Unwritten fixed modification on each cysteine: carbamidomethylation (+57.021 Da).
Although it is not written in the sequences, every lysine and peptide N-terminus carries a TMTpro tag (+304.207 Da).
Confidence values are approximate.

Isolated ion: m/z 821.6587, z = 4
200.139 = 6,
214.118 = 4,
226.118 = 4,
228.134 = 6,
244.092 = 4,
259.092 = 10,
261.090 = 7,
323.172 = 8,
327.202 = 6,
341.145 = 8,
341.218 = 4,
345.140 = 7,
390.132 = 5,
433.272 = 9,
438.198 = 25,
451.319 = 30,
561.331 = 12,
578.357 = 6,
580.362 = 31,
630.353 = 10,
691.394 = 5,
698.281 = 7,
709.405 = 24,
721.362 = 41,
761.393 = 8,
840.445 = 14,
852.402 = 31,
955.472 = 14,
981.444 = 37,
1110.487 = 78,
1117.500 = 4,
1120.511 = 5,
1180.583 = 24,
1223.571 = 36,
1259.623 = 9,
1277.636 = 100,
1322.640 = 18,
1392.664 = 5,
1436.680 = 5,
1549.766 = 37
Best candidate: QQCMEELVNLITQDPPQDMEEK (0.99)
Mods: only the fixed ones
Chemical formula: C126[13C]14H229N31[15N]4O48S3
Calculated mass: 3282.6067 Da
Mass error: -0.3 ppm
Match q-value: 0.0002
Source protein: Protein phosphatase 6, regulatory subunit 2 (Ppp6r2, A0A0G2JV49)
Neutral mass: 3282.606 Da
Stretches of unproven order: I11-Q13, P16-Q17
What each peak is:
200.139	internal NL-28
214.118	internal VN
226.118	internal PQ
228.134	internal NL
244.092	internal QD
259.092	internal EE
261.090	internal ME
323.172	internal PPQ
327.202	internal LVN
341.145	internal QDP
341.218	internal NLI
345.140	internal TQD
390.132	internal MEE
433.272	b1
438.198	internal QDPP
451.319	y1
561.331	b2
580.362	y2
691.394	y3-18
698.281	internal PPQDME
709.405	y3
721.362	b3
840.445	y4
852.402	b4
955.472	y5
981.444	b5
1110.487	b6
1180.583	y7
1223.571	b7
1259.623	y8-18
1277.636	y8
1322.640	b8
1392.664	y9
1436.680	b9
1549.766	b10

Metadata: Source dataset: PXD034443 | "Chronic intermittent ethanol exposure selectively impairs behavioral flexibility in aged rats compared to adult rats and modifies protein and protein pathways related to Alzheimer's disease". Species of origin: Rattus norvegicus. Proteins were proteolysed with trypsin. Mass spectrometer: Q Exactive HF.